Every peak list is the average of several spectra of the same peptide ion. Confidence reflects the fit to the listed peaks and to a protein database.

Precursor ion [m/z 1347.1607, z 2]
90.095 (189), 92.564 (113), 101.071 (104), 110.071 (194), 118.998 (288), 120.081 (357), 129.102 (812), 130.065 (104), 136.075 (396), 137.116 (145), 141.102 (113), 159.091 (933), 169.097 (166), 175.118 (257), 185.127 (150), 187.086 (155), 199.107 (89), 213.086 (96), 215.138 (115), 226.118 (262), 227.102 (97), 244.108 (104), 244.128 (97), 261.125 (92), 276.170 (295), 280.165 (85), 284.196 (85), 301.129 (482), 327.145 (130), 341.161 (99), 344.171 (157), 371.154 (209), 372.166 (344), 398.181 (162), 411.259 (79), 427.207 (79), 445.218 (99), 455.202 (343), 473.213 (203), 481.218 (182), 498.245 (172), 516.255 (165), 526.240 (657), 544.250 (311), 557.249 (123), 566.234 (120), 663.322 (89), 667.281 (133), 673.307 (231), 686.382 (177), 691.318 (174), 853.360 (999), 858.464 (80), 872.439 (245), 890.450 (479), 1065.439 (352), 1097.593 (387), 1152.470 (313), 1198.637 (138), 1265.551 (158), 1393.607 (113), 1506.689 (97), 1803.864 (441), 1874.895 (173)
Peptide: GGWATAFKAPSLLQLSPDWTSNSCR
Match probability: 0.99
Source protein: Colicin I receptor (cirA, P17315)
Protein positions: 412-436
Organism: Escherichia coli
Residues the ladder does not order: G1-W3, P10-L12, P17-D18, S21-C24
Identified fragments:
90.095 189 unassigned
92.564 113 unassigned
101.071 104 immonium Q
110.071 194 unassigned
118.998 288 unassigned
120.081 357 immonium F
129.102 812 unassigned
130.065 104 unassigned
136.075 396 unassigned
137.116 145 unassigned
141.102 113 internal AP-CO
159.091 933 immonium W
169.097 166 internal AP
175.118 257 y1
185.127 150 unassigned
187.086 155 unassigned
199.107 89 unassigned
213.086 96 internal PD
215.138 115 unassigned
226.118 262 internal ATA-H2O
227.102 97 unassigned
244.108 104 internal GW
244.128 97 internal ATA
261.125 92 unassigned
276.170 295 internal FK
280.165 85 unassigned
284.196 85 unassigned
301.129 482 b3
327.145 130 unassigned
341.161 99 unassigned
344.171 157 a4
371.154 209 unassigned
372.166 344 b4
398.181 162 unassigned
411.259 79 internal PSLL
427.207 79 unassigned
445.218 99 a5
455.202 343 b5-H2O
473.213 203 b5
481.218 182 unassigned
498.245 172 unassigned
516.255 165 a6
526.240 657 b6-H2O
544.250 311 b6
557.249 123 unassigned
566.234 120 y5
663.322 89 a7
667.281 133 y6
673.307 231 b7-H2O
686.382 177 unassigned
691.318 174 b7
853.360 999 y7
858.464 80 unassigned
872.439 245 b9-H2O
890.450 479 b9
1065.439 352 y9
1097.593 387 unassigned
1152.470 313 y10
1198.637 138 unassigned
1265.551 158 y11
1393.607 113 y12
1506.689 97 y13
1803.864 441 y16
1874.895 173 y17

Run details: The sample analysed here came from Escherichia coli. Fragmentation: HCD.